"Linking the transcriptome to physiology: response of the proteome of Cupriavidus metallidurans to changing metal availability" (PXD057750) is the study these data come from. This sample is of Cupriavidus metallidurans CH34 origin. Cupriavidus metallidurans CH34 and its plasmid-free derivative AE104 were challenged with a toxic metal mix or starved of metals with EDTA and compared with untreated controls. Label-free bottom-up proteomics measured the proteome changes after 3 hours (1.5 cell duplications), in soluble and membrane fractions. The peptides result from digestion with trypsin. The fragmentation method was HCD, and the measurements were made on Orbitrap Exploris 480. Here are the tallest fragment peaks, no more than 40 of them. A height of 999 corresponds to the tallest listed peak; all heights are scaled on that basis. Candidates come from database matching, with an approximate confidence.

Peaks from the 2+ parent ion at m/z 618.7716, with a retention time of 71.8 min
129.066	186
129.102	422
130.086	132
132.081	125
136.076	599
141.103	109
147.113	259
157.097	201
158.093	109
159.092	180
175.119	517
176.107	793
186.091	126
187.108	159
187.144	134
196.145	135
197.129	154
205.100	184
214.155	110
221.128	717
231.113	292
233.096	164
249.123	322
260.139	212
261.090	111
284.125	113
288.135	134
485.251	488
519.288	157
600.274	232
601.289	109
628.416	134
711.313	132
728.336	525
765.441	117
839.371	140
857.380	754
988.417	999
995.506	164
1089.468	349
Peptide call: FTMEQDFYR
Match confidence: firm, 99%
PTMs: none
Molecular formula: C56H77N13O17S
Monoisotopic mass: 1235.5281 Da
Mass error: +0.4 ppm
Intensity explained: 60%
Species: Cupriavidus metallidurans
Order taken from the database: F7-Y8
Assignments:
129.066	186 ?
129.102	422 ?
130.086	132 ?
132.081	125 ?
136.076	599 immonium Y
141.103	109 ?
147.113	259 ?
157.097	201 ?
158.093	109 y(1)-NH3
159.092	180 ?
175.119	517 y(1)
176.107	793 ?
186.091	126 ?
187.108	159 ?
187.144	134 ?
196.145	135 ?
197.129	154 ?
205.100	184 internal-TM-CO
214.155	110 ?
221.128	717 a(2)
231.113	292 b(2)-H2O
233.096	164 internal-TM
249.123	322 b(2)
260.139	212 ?
261.090	111 internal-ME
284.125	113 ?
288.135	134 ?
485.251	488 y(3)
519.288	157 ?
600.274	232 y(4)
601.289	109 ?
628.416	134 ?
711.313	132 y(5)-NH3
728.336	525 y(5)
765.441	117 ?
839.371	140 y(6)-H2O
857.380	754 y(6)
988.417	999 y(7)
995.506	164 ?
1089.468	349 y(8)